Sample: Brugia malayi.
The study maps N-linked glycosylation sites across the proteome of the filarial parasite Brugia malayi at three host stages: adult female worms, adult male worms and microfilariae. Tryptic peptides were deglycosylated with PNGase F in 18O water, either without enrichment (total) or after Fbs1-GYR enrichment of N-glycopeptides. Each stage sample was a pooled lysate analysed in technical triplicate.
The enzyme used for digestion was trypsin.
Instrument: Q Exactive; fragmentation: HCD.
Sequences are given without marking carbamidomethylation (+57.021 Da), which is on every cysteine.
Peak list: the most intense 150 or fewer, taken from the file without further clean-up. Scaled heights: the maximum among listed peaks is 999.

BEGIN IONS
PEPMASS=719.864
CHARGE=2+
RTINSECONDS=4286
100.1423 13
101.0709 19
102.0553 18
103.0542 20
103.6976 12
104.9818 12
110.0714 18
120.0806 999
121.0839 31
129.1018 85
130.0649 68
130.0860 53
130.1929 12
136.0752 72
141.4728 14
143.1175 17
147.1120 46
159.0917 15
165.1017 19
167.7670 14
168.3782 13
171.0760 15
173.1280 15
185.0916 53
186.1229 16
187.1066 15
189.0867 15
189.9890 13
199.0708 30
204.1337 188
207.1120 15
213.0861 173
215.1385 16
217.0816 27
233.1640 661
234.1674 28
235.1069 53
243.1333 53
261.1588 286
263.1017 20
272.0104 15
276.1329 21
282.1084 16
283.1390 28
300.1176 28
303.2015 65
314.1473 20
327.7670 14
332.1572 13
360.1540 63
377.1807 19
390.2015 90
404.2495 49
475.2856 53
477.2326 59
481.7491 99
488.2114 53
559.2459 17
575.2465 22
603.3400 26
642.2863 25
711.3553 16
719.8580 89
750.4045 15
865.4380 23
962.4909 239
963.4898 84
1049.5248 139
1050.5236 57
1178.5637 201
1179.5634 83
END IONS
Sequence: FLESPDFQATVGK
Est. probability: 0.99
Modifications: none
Theoretical neutral mass: 1437.7140 Da
Bond coverage: 11 of 12
Species: Brugia malayi
Order not fixed by the main ion series: F1-L2
Peak annotations: 120.0806 is imm(F) | 233.1640 is a2 | 261.1588 is b2 | 962.4909 is y9 | 1178.5637 is y11 | 204.1337 is y2 | 213.0861 is int(PD) | 1049.5248 is y10 | 481.7491 is y9++ | 390.2015 is b3 | 719.8580 is precursor++ | 129.1018 is y1-H2O | 963.4898 is y9 isotope | 1179.5634 is y11 isotope | 303.2015 is y3 | 360.1540 is int(PDF) | 477.2326 is b4 | 1050.5236 is y10 isotope | 130.0860 is y1-NH3 | 185.0916 is int(SP) | 243.1333 is int(LE) | 235.1069 is int(DF-CO) | 488.2114 is int(PDFQ) | 475.2856 is y5 | 404.2495 is y4 | 147.1120 is y1 | 121.0839 is imm(F) isotope | 199.0708 is int(ES-H2O) | 234.1674 is a2 isotope | 300.1176 is int(SPD) | 217.0816 is int(ES) | 603.3400 is y6 | 865.4380 is y8 | 276.1329 is int(FQ) | 263.1017 is int(DF) | 101.0709 is imm(Q) | 102.0553 is imm(E) | 559.2459 is int(PDFQA) | 215.1385 is int(LE-CO) | 711.3553 is precursor-NH3++ | 282.1084 is int(SPD-H2O) | 186.1229 is y2-H2O | 187.1066 is y2-NH3 | 750.4045 is y7 | 189.0867 is int(ES-CO)